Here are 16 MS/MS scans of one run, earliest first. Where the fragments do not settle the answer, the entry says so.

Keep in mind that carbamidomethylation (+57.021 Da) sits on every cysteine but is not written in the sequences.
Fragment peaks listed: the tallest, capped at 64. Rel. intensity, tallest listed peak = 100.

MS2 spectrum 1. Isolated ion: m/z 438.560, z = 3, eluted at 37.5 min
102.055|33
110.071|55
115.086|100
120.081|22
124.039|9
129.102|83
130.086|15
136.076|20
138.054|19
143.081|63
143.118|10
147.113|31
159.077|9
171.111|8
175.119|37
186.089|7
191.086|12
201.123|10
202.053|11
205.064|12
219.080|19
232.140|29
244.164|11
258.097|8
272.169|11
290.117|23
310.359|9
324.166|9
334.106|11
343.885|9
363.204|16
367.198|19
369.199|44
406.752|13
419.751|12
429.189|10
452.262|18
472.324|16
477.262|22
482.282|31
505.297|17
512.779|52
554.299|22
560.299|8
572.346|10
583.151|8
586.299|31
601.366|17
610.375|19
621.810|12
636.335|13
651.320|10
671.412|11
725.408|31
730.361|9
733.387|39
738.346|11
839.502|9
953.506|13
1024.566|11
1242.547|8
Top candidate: AAM[Oxidation]ADIDKIHGR
Est. probability: 0.99
Runners-up: nothing close
Peak labels: 110.071 Imm-H | 115.086 a2 | 143.081 b2 | 175.119 y1 | 191.086 internal AM[Oxidation]-28 | 219.080 internal AM[Oxidation] | 232.140 y2 | 290.117 b3 | 334.106 internal M[Oxidation]AD | 363.204 y6(2+) | 369.199 y3 | 419.751 y7(2+) | 477.262 y8(2+) | 482.282 y4 | 512.779 y9(2+) | 554.299 y10-64(2+) | 586.299 y10(2+) | 610.375 y5 | 621.810 y11(2+) | 725.408 y6 | 953.506 y8 | 1024.566 y9
Probably co-isolated: KSVHEPMSTGLK [z=3] - 147.113 y1 | 452.262 b4 | 505.297 y5 | 636.335 y6 | 733.387 y7

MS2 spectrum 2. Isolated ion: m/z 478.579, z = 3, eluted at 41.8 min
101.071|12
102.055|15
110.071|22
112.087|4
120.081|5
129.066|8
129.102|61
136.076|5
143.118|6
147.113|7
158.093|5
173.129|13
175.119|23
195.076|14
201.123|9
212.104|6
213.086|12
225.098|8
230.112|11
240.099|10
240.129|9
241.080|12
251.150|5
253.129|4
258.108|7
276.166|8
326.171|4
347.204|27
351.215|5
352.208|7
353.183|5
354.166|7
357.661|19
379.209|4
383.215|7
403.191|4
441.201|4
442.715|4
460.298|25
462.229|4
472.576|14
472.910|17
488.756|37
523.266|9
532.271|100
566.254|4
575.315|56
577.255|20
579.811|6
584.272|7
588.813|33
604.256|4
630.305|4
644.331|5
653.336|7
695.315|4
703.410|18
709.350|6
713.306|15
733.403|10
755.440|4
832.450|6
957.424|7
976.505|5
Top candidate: QELSGSEKDLATR
Est. probability: 0.99
Runners-up: nothing close
Peak labels: 101.071 a1 | 102.055 Imm-E | 112.087 Imm-R-17 | 158.093 y1-17 | 173.129 internal LS-28 | 175.119 y1 | 201.123 internal LS | 230.112 a2 | 240.099 b2-18 | 241.080 b2-17 | 258.108 b2 | 276.166 y2 | 347.204 y3 | 352.208 y6(2+) | 353.183 b3-18 | 354.166 b3-17 | 441.201 b4-17 | 472.576 precursor-18(3+) | 472.910 precursor-18(3+) M+1 | 488.756 y9(2+) | 523.266 y10-18(2+) | 532.271 y10(2+) | 575.315 y5 | 579.811 y11-18(2+) | 584.272 b6-18 | 588.813 y11(2+) | 630.305 b12(2+) | 644.331 y12-18(2+) | 653.336 y12(2+) | 703.410 y6 | 713.306 b7-18 | 832.450 y7 | 976.505 y9

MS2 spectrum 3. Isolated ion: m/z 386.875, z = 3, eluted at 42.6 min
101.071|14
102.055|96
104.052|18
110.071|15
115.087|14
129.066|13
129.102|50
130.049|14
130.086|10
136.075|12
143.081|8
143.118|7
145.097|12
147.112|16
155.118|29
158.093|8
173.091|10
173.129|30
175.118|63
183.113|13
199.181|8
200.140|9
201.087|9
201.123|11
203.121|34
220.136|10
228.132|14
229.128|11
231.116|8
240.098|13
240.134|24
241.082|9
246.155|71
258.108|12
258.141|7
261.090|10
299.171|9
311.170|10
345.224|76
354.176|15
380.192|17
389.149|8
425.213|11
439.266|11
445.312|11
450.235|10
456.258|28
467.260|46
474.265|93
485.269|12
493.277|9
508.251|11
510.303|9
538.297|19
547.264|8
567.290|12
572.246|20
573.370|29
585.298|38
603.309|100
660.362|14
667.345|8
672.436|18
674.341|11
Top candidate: EKNLAEEVAR
Est. probability: 0.99
Runners-up: nothing close
Peak labels: 102.055 a1 | 158.093 y1-17 | 173.091 internal AE-28 | 175.118 y1 | 200.140 internal NL-28 | 201.087 internal AE | 228.132 internal NL | 229.128 y2-17 | 240.134 b2-18 | 246.155 y2 | 258.141 b2 | 299.171 internal NLA | 345.224 y3 | 354.176 b3-18 | 456.258 y4-18 | 467.260 b4-18 | 474.265 y4 | 485.269 b4 | 538.297 b5-18 | 585.298 y5-18 | 603.309 y5 | 667.345 b6-18 | 674.341 y6

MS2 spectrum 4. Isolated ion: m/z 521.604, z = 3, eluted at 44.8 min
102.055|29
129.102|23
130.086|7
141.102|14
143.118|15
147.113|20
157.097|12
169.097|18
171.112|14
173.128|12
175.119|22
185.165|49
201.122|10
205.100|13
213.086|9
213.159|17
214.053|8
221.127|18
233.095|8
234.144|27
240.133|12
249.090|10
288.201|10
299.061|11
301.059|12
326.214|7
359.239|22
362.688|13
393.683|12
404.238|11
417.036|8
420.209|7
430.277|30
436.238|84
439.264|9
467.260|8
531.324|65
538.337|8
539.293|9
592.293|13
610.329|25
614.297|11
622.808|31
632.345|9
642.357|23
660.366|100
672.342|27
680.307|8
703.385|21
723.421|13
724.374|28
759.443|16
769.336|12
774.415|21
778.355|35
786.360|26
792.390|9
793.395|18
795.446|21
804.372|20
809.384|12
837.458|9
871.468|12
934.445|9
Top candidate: QKTESETVETAALR
Est. probability: 0.99
Runners-up: nothing close
Peak labels: 102.055 Imm-E | 175.119 y1 | 240.133 b2-17 | 288.201 y2 | 359.239 y3 | 393.683 b7-18(2+) | 430.277 y4 | 531.324 y5 | 642.357 y6-18 | 660.366 y6 | 786.360 b7-18 | 804.372 b7
Probably co-isolated: RLGPDALNPGSQAHK [z=3] - 147.113 y1 | 539.293 b5 | 610.329 b6 | 724.374 y7 | 837.458 b8

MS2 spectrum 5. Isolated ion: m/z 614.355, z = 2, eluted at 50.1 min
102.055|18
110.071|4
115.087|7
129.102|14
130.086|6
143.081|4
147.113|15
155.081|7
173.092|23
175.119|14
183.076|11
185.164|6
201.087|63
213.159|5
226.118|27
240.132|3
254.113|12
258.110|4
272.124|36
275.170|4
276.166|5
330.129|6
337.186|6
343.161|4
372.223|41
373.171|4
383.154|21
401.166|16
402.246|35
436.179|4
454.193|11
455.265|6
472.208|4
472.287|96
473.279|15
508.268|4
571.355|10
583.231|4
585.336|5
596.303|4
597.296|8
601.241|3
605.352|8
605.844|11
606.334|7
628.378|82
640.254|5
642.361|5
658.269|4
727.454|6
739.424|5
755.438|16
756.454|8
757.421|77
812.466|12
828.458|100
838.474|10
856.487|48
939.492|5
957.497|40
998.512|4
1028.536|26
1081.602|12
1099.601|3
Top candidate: LRSDLGITPQK
Est. probability: 0.99
Runners-up: nothing close
Peak labels: 129.102 y1-18 | 130.086 y1-17 | 147.113 y1 | 275.170 y2 | 372.223 y3 | 455.265 y4-18 | 473.279 y4 | 585.336 b5 | 605.352 precursor-18(2+) | 605.844 precursor-17(2+) | 642.361 b6 | 739.424 y7-17 | 755.438 b7 | 756.454 y7 | 838.474 b8-18 | 856.487 b8 | 1081.602 b10
Probably co-isolated: EAAEAEGVPVTR [z=2] - 175.119 y1 | 201.087 b2 | 272.124 b3 | 276.166 y2 | 401.166 b4 | 472.287 y4 | 571.355 y5 | 601.241 b6 | 628.378 y6 | 658.269 b7 | 757.421 y7 | 828.458 y8 | 957.497 y9 | 1028.536 y10

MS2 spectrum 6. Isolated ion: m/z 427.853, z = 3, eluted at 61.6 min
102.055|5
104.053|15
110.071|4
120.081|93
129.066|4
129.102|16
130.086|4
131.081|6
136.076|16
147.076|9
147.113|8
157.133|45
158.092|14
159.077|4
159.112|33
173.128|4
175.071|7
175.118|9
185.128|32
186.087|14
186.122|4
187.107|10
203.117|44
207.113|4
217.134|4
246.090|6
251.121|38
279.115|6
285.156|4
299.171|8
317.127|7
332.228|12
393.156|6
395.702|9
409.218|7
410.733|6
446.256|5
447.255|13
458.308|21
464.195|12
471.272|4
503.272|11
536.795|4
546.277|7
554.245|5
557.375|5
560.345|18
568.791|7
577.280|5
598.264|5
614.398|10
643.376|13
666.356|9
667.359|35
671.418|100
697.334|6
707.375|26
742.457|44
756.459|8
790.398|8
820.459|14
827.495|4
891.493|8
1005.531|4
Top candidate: SSDSDPFHFSR
Est. probability: 0.99
Runners-up: nothing close
Peak labels: 110.071 Imm-H | 120.081 Imm-F | 147.076 a2 | 158.092 y1-17 | 175.071 b2 | 175.118 y1 | 395.702 y6(2+) | 409.218 y3 | 546.277 y4 | 554.245 y9(2+) | 790.398 y6
Probably co-isolated: FMNAIM[Oxidation]LDGKK [z=3] - 147.113 y1 | 279.115 b2 | 332.228 y3 | 393.156 b3 | 447.255 y4 | 464.195 b4 | 577.280 b5 | 707.375 y6 | 820.459 y7 | 891.493 y8 | 1005.531 y9

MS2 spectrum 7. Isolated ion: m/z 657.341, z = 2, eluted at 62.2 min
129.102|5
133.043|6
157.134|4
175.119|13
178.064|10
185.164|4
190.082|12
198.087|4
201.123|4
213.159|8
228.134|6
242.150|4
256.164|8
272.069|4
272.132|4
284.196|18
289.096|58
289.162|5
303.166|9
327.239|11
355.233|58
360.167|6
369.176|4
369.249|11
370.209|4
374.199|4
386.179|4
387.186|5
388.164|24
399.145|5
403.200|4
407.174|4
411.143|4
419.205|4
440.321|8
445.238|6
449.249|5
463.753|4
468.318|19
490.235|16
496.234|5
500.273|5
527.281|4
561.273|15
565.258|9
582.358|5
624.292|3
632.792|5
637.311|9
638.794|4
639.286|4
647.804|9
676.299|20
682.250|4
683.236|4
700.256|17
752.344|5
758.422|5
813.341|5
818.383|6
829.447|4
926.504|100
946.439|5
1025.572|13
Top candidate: CQVPAGGALAVDR
Est. probability: 0.90
Runners-up: nothing close
Peak labels: 133.043 a1 | 175.119 y1 | 242.150 internal GAL | 256.164 internal ALA | 272.069 b2-17 | 272.132 y2-18 | 284.196 internal LAV | 289.096 b2 | 355.233 internal ALAV | 360.167 a3 | 388.164 b3 | 463.753 y10(2+) | 829.447 y9 | 926.504 y10 | 1025.572 y11

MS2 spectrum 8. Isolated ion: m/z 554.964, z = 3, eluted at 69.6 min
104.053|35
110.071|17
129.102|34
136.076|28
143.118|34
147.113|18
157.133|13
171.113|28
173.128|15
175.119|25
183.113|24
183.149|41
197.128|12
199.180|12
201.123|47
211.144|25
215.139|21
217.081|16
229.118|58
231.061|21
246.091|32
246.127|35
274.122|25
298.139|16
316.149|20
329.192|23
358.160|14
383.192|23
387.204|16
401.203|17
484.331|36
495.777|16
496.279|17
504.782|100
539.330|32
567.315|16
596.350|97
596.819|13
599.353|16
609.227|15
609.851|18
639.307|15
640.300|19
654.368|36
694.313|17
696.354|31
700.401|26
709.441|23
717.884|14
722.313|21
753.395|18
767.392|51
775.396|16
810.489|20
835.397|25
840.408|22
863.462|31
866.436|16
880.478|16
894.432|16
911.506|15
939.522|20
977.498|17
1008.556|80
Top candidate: LDSEPLPGTVGIAHTR
Est. probability: 0.99
Runners-up: nothing close
Peak labels: 110.071 Imm-H | 175.119 y1 | 201.123 a2 | 229.118 b2 | 298.139 b3-18 | 316.149 b3 | 495.777 y10-18(2+) | 496.279 y10-18(2+) M+1 | 504.782 y10(2+) | 609.851 y12(2+) | 654.368 y6 | 717.884 y14(2+) | 775.396 y15(2+) | 911.506 y9 | 1008.556 y10

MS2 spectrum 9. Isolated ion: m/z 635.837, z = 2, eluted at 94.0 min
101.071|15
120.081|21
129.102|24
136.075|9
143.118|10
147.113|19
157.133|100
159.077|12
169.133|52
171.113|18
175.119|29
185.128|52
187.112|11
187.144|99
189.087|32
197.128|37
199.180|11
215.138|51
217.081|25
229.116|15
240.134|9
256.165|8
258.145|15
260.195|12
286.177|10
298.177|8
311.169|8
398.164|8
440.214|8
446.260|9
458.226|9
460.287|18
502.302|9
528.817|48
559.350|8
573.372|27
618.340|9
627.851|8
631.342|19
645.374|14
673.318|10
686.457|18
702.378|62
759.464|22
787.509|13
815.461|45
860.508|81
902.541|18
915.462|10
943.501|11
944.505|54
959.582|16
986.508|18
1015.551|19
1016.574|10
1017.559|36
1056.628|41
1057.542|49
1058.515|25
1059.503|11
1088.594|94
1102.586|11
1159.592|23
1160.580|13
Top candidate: TLAAQLYSEFK
Est. probability: 0.90
Runners-up: nothing close
Peak labels: 101.071 Imm-Q | 120.081 Imm-F | 129.102 y1-18 | 136.075 Imm-Y | 147.113 y1 | 187.144 a2 | 197.128 b2-18 | 215.138 b2 | 286.177 b3 | 673.318 y5

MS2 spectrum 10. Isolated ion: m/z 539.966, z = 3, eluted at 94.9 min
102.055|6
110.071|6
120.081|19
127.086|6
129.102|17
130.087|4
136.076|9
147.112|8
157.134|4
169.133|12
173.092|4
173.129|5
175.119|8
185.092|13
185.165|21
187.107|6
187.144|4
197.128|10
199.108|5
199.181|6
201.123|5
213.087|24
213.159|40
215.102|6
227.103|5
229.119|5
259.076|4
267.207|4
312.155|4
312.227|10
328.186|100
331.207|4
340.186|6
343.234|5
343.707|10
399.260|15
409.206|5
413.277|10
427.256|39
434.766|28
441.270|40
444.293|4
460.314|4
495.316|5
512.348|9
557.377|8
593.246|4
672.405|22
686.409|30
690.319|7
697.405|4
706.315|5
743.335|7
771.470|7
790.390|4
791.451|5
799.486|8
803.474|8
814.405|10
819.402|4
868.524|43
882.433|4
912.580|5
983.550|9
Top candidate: NPDEHIILPEIISK
Est. probability: 0.90
Runners-up: nothing close
Peak labels: 102.055 Imm-E | 110.071 Imm-H | 129.102 y1-18 | 130.087 y1-17 | 147.112 y1 | 343.707 y6(2+) | 460.314 y4 | 686.409 y6 | 706.315 b6 | 799.486 y7 | 819.402 b7 | 912.580 y8
Probably co-isolated: PDPVDIIVGR [z=2] - 175.119 y1 | 213.087 b2 | 331.207 y3 | 409.206 b4 | 444.293 y4 | 557.377 y5 | 672.405 y6 | 771.470 y7 | 868.524 y8 | 983.550 y9

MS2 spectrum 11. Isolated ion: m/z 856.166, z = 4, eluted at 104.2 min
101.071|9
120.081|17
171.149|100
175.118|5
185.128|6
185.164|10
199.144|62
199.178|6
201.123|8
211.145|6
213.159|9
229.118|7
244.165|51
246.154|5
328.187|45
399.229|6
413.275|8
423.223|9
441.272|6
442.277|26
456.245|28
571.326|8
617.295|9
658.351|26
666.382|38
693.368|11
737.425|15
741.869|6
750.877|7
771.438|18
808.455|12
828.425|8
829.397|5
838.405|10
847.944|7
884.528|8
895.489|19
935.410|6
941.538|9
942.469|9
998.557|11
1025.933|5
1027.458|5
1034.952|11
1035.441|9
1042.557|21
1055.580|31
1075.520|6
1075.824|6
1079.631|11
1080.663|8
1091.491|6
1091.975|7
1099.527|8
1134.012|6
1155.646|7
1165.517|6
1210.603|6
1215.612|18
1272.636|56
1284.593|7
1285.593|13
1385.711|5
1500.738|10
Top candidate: VVEAGDCATVFDHPAHPYTQALFSAAPIPDPK
Est. probability: 0.90
Runners-up: nothing close
Peak labels: 101.071 Imm-Q | 120.081 Imm-F | 171.149 a2 | 185.128 internal AL | 199.144 b2 | 201.123 internal TV | 211.145 internal PI | 229.118 internal VE | 244.165 y2 | 328.187 b3 | 423.223 internal PIPD | 456.245 b5 | 666.382 y6 | 737.425 y7 | 808.455 y8 | 895.489 y9 | 1042.557 y10 | 1134.012 b21(2+) | 1155.646 y11 | 1210.603 y22(2+)
Probably co-isolated: VLDIGCGGGLLSEPVAR [z=2] - 175.118 y1 | 213.159 b2 | 246.154 y2 | 441.272 b4 | 442.277 y4 | 658.351 y6 | 771.438 y7 | 941.538 y9 | 942.469 b10 | 998.557 y10 | 1055.580 y11 | 1215.612 y12 | 1272.636 y13 | 1385.711 y14 | 1500.738 y15

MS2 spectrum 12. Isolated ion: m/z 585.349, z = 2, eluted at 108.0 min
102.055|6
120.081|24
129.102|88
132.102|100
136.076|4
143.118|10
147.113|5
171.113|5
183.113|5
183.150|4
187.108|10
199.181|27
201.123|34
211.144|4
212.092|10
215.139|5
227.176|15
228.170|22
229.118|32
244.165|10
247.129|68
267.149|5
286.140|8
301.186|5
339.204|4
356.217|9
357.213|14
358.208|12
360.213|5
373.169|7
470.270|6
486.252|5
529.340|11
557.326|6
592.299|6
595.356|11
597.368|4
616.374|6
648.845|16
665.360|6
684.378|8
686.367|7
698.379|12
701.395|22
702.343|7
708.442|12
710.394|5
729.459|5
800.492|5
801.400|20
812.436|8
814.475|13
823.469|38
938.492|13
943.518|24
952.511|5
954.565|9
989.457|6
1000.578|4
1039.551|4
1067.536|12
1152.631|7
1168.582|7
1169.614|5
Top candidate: LIEIGDALLGR
Est. probability: 0.90
Runners-up: nothing close
Peak labels: 102.055 Imm-E | 199.181 a2 | 227.176 b2 | 356.217 b3 | 529.340 y5 | 701.395 y7 | 814.475 y8 | 943.518 y9
Probably co-isolated: VKESLEDPERLVLDL [z=3] - 132.102 y1 | 228.170 b2 | 247.129 y2 | 357.213 b3 | 360.213 y3 | 557.326 b5 | 686.367 b6 | 801.400 b7 | 954.565 y8

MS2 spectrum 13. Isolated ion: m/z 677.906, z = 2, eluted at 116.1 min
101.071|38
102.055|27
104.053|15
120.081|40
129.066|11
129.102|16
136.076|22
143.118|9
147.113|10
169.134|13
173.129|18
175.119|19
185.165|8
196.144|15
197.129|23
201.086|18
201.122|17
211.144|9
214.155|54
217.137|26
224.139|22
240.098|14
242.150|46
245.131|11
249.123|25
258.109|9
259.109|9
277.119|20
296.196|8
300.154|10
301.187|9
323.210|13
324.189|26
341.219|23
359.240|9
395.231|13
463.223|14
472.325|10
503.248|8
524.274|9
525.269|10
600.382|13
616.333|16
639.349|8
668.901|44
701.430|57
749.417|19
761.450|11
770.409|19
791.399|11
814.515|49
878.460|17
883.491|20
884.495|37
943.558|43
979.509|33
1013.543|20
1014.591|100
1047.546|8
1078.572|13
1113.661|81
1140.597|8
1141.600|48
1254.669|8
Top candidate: QLVAEITQILAR
Est. probability: 0.99
Runners-up: nothing close
Peak labels: 101.071 a1 | 102.055 Imm-E | 175.119 y1 | 201.086 internal AE | 214.155 a2 | 224.139 b2-18 | 242.150 b2 | 300.154 internal VAE | 323.210 b3-18 | 324.189 b3-17 | 341.219 b3 | 359.240 y3 | 395.231 b4-17 | 472.325 y4 | 524.274 b5-17 | 600.382 y5 | 668.901 precursor-18(2+) | 701.430 y6 | 814.515 y7 | 883.491 b8 | 943.558 y8 | 1014.591 y9 | 1113.661 y10

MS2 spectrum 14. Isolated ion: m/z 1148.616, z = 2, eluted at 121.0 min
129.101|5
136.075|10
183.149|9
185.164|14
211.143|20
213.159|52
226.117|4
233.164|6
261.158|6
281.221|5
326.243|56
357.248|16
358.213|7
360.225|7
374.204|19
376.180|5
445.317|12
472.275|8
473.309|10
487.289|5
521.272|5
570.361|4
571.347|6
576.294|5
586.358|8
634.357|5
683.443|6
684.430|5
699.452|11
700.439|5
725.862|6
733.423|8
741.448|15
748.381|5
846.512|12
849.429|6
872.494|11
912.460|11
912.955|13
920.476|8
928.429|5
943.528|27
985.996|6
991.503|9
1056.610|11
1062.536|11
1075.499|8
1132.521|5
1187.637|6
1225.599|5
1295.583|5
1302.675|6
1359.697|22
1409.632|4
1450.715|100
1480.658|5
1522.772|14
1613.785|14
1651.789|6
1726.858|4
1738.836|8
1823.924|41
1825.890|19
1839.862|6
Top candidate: IVLFPLYPQYAAATTATVNDK
Est. probability: 0.99
Runners-up: nothing close
Peak labels: 129.101 y1-18 | 136.075 Imm-Y | 183.149 internal PL-28 | 185.164 a2 | 211.143 internal PL | 213.159 b2 | 226.117 internal PQ | 233.164 internal LF-28 | 261.158 internal LF | 326.243 b3 | 358.213 internal LFP | 360.225 internal VLF | 374.204 internal PLY | 376.180 y3 | 445.317 a4 | 473.309 b4 | 521.272 internal FPLY | 570.361 b5 | 576.294 y5 | 683.443 b6 | 725.862 y14(2+) | 748.381 y7 | 846.512 b7 | 849.429 y8 | 912.460 y17(2+) | 912.955 y17(2+) M+1 | 920.476 y9 | 985.996 y18(2+) | 991.503 y10 | 1062.536 y11 | 1225.599 y12 | 1450.715 y14 | 1613.785 y15 | 1726.858 y16 | 1823.924 y17

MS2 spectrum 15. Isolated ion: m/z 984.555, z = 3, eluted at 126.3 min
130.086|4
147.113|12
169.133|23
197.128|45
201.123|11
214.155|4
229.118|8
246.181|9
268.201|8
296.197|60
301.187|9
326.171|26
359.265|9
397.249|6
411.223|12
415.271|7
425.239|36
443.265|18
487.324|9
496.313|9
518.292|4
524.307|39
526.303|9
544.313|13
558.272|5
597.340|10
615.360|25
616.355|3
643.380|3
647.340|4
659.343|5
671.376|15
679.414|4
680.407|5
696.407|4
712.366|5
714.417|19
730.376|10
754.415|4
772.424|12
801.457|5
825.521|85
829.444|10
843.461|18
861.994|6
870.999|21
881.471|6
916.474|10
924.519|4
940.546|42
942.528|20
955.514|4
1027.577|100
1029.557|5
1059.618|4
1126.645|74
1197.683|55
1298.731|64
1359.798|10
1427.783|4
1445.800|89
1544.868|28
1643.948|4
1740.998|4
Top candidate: TAIEVIADAAPDAIQLPPGTAPLLQAIPGK
Est. probability: 0.45
Runners-up: VALTVPNLTFALAILAETDLLCALPRR - 0.10
More than one peptide fits the precursor and some of the fragments.
Peak labels for the first candidate: 130.086 y1-17 | 147.113 y1 | 301.187 y3 | 397.249 y4-17 | 680.407 y14(2+) | 955.514 b10 | 1359.798 y14
Probably co-isolated: DIPVVFTAVSDPLGAQLVK [z=2] - 229.118 b2 | 246.181 y2 | 326.171 b3 | 359.265 y3 | 425.239 b4 | 487.324 y4 | 524.307 b5 | 671.376 b6 | 772.424 b7 | 825.521 y8 | 843.461 b8 | 940.546 y9 | 942.528 b9 | 1027.577 y10 | 1029.557 b10 | 1126.645 y11 | 1197.683 y12 | 1298.731 y13 | 1445.800 y14 | 1544.868 y15 | 1740.998 y17

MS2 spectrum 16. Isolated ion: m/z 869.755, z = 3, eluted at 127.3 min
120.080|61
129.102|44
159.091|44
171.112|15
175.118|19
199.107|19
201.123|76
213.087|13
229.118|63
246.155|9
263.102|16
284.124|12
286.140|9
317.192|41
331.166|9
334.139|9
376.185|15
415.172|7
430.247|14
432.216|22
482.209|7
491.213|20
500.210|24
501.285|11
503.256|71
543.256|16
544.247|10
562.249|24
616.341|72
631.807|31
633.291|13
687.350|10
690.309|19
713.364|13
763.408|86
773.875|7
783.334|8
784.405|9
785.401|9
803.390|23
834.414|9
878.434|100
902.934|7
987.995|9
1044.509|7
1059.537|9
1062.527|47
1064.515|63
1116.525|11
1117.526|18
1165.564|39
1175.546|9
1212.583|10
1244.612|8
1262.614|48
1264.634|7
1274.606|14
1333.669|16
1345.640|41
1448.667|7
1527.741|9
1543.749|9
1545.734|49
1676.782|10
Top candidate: DLFDAAGLKMPDAPTWDFIADAAR
Est. probability: 0.99
Runners-up: nothing close
Peak labels: 120.080 Imm-F | 159.091 Imm-W | 171.112 internal GL | 175.118 y1 | 199.107 internal PT | 201.123 a2 | 213.087 internal PD | 229.118 b2 | 246.155 y2 | 263.102 internal FD | 284.124 internal PDA | 317.192 y3 | 334.139 internal FDA | 376.185 b3 | 430.247 internal GLKM | 432.216 y4 | 491.213 b4 | 500.210 internal PTWD | 503.256 y5 | 544.247 b5-18 | 562.249 b5 | 616.341 y6 | 631.807 y11(2+) | 633.291 b6 | 690.309 b7 | 763.408 y7 | 803.390 b8 | 878.434 y8 | 902.934 y16(2+) | 987.995 y18(2+) | 1044.509 b10-18 | 1062.527 b10 | 1064.515 y9 | 1116.525 y21(2+) | 1165.564 y10 | 1244.612 y11-18 | 1262.614 y11 | 1274.606 b12 | 1345.640 b13 | 1448.667 y13 | 1543.749 b15 | 1545.734 y14 | 1676.782 y15

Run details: The protease used was trypsin. Fragment spectra were generated by HCD and measured on Orbitrap Exploris 480.